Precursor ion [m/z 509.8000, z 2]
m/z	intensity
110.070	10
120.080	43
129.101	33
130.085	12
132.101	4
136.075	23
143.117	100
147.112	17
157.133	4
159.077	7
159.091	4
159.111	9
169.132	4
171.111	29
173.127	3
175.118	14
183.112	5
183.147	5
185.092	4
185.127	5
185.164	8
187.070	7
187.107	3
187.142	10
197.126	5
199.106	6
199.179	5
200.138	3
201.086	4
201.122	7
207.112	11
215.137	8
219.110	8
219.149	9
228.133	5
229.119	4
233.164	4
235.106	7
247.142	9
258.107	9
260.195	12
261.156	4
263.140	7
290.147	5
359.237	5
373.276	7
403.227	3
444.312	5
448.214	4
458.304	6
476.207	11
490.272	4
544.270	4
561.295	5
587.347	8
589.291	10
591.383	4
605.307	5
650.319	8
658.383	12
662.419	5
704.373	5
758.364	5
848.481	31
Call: AVGEAFAILK (confident, 99%)
Error: -0.4 ppm | Explained intensity: 55% | Bond coverage: 8 of 9 | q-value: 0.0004 | Stretches of unproven order: A1-V2
Matched peaks: 120.080 [F immonium], 129.101 [y1-H2O], 130.085 [y1-NH3], 143.117 [a2], 147.112 [y1], 157.133 [int AI-CO], 159.077 [int GE-CO], 171.111 [b2], 185.127 [int AI], 187.070 [int GE], 200.138 [a3], 201.086 [int EA], 219.110 [int AF], 228.133 [b3], 258.107 [int GEA], 260.195 [y2], 290.147 [int AFA], 373.276 [y3], 444.312 [y4], 591.383 [y5], 662.419 [y6], 848.481 [y8]
Probable second peptide in the scan: NKVTDAEIAEVLAR/3 at m/z 510.28, with 175.118 [y1], 359.237 [y3], 458.304 [y4], 587.347 [y5], 658.383 [y6], 758.364 [b7]

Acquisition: Conditions of this sample: organism: human gut metagenome; material: feces (ex vivo cultured gut microbiota). The enzyme used for digestion was trypsin. Run on Orbitrap Exploris 480, fragmented with HCD.